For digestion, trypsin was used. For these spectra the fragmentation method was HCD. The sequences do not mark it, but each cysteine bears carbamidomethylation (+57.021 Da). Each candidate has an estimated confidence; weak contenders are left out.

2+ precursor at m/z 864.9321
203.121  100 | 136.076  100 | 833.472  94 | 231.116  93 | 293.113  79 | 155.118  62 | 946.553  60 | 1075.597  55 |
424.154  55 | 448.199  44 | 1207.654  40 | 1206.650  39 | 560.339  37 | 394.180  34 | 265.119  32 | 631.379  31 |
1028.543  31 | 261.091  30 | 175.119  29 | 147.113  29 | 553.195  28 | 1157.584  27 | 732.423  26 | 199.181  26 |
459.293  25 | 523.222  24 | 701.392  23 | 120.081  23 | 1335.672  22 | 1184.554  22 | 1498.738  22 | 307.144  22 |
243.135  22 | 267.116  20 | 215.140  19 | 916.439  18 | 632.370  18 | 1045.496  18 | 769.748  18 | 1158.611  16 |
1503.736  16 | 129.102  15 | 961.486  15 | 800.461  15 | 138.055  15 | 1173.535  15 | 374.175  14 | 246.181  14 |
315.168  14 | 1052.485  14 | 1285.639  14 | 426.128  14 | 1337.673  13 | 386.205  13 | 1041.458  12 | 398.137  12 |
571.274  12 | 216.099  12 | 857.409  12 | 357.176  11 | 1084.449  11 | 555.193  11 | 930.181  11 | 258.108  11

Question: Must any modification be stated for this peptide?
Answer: No.

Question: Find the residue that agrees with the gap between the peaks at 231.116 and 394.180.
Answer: The spacing comes out at 163.064. That corresponds to tyrosine (Y), residue mass 163.063.

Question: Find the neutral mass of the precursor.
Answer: Applying (m/z − 1.00728) × 2 yields 1727.850 Da.

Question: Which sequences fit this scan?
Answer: VMYEMEITTATNVVK (confidence 99%)

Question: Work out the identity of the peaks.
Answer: 129.102 is y_1-H2O | 136.076 is immonium Y | 147.113 is y_1 | 203.121 is a_2 | 215.140 is internal IT | 216.099 is internal TN | 231.116 is b_2 | 243.135 is internal EI | 246.181 is y_2 | 261.091 is internal EM | 265.119 is internal YE-CO | 293.113 is internal YE | 315.168 is internal TNV | 374.175 is internal MEI | 386.205 is internal ATNV | 394.180 is b_3 | 424.154 is internal MYE | 459.293 is y_4 | 523.222 is b_4 | 553.195 is internal YEME | 555.193 is internal MYEM | 560.339 is y_5 | 631.379 is y_6 | 732.423 is y_7 | 833.472 is y_8 | 946.553 is y_9 | 1075.597 is y_10 | 1206.650 is y_11 | 1207.654 is y_11 isotope | 1335.672 is y_12 | 1498.738 is y_13

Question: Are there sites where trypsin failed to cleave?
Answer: Zero.